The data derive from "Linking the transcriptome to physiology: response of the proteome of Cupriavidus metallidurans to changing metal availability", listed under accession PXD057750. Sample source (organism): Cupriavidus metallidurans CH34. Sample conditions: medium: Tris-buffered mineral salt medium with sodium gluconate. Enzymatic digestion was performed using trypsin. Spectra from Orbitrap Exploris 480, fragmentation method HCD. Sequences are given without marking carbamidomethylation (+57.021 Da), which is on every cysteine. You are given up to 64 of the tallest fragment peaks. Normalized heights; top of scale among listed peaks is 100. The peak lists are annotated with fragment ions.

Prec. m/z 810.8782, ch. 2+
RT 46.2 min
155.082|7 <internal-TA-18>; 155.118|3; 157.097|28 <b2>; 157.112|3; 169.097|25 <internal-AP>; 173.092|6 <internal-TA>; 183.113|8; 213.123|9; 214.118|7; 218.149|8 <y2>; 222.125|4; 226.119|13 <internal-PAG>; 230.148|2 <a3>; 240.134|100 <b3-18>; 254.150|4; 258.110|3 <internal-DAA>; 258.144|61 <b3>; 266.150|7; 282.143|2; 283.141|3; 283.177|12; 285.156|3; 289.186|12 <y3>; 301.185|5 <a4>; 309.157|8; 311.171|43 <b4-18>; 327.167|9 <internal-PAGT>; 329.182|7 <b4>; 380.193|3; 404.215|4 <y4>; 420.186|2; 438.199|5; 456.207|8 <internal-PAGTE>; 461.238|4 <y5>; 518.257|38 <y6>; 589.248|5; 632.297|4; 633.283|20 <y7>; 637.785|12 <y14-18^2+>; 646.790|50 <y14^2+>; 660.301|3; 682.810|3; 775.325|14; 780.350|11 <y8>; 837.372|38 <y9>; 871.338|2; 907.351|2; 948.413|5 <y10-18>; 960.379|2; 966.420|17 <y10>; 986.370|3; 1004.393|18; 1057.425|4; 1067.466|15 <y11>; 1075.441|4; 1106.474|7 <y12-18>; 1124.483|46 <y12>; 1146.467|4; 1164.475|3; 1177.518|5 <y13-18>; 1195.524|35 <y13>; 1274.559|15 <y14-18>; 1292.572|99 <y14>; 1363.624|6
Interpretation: GVTAPAGTEGFDGGDAAK
Match probability: 99%
Other candidates: nothing close
Formula: C68H105N19O27 | Calculated mass: 1619.7427 Da | Intensity explained: 83% | Bond coverage: 15 of 17 | Protein: NADH-quinone oxidoreductase (nuoG, Q1LPV7) | Taxon: Cupriavidus metallidurans | Measured neutral mass: 1619.742 Da